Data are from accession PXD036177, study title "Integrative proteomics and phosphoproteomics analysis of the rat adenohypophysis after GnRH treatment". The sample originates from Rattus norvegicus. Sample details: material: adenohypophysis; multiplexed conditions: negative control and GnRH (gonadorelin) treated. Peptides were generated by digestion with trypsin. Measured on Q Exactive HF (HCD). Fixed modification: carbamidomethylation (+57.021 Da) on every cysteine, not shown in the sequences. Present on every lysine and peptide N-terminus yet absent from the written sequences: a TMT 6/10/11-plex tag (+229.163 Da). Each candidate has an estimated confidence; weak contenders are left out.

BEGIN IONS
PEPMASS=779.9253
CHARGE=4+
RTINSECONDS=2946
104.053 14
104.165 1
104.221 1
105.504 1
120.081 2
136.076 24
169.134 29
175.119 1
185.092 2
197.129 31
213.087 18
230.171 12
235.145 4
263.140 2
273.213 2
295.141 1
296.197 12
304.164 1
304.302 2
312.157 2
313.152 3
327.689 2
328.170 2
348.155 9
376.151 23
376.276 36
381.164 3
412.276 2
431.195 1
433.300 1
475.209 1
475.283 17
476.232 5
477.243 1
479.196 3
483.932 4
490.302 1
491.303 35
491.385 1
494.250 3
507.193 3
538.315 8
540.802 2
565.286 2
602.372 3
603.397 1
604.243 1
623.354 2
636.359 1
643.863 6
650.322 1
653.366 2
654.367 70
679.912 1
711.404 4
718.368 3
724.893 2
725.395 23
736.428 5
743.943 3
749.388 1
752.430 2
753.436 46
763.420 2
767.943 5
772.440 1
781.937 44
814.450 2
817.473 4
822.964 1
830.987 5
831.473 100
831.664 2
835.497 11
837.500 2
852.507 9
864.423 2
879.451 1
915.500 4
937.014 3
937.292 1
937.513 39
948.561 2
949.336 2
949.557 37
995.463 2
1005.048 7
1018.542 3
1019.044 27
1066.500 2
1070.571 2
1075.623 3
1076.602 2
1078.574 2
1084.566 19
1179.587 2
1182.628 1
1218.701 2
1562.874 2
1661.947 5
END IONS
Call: MDLEKPNYIVPDYMPVVYDK
Reliability: confident
Also possible: none in contention
Mods: only the fixed ones
Calculated mass: 3115.6583 Da
Precursor mass error: +4.4 ppm
Intensity explained: 82%
Bond coverage: 14 of 19
Residues whose order the peaks leave open: M1-E4, P6-N7, P11-D12
Labelled peaks: immonium M (104.053) | immonium Y (136.076) | int(VP-CO) (169.134) | int(PD-CO) (185.092) | int(VP) (197.129) | int(PD) (213.087) | cleaved tag (230.171) | int(VY-CO) (235.145) | int(VY) (263.140) | int(PVV) (296.197) | int(VPD) (312.157) | y3 2+ (327.689) | int(MPV) (328.170) | int(PDY) (376.151) | y1 (376.276) | y6 2+ (475.283) | y2 (491.303) | int(PDYM) (507.193) | b5 2+ (538.315) | y7 2+ (540.802) | int(PDYMP) (604.243) | y3-H2O (636.359) | b7 2+ (643.863) | y3 (654.367) | b4 (718.368) | b8 2+ (725.395) | y4 (753.436) | b9 2+ (781.937) | b10-NH3 2+ (822.964) | b10 2+ (831.473) | y5 (852.507) | b12 2+ (937.513) | y6 (949.557) | b13 2+ (1019.044) | b5 (1075.623) | b14 2+ (1084.566) | b16 2+ (1182.628) | b9 (1562.874) | b10 (1661.947)